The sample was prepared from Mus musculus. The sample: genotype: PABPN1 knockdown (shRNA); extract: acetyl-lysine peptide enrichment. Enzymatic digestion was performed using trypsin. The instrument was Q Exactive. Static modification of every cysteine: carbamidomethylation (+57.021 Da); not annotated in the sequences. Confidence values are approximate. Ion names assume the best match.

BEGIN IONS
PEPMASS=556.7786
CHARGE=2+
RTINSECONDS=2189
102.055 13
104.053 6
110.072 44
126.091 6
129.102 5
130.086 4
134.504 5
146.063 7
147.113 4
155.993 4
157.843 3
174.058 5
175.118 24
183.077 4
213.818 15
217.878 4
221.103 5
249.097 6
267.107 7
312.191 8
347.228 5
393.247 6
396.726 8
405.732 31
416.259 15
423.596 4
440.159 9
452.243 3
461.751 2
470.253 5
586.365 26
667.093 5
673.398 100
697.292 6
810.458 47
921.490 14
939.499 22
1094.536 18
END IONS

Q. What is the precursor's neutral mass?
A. 1111.543 Da, calculated as (m/z − 1.00728) × 2.

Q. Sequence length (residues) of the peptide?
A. 8 residues in total.

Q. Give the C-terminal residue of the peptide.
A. Arginine [R].

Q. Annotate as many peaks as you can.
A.
- 175.118: y1
- 416.259: y3
- 586.365: y4
- 673.398: y5
- 810.458: y6
- 405.732: y6++
- 939.499: y7
- 470.253: y7++
- 174.058: b1
- 440.159: b3
- 697.292: b5
- 396.726: y6-H2O++
- 921.490: y7-H2O
- 146.063: a1
- 249.097: int(EH-H2O)
- 267.107: int(EH)
- 102.055: immonium E
- 104.053: immonium M
- 110.072: immonium H
- 126.091: immonium K(ac)-NH3

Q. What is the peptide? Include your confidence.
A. (ac)-MEHSK(ac)QIR
Confidence: 99%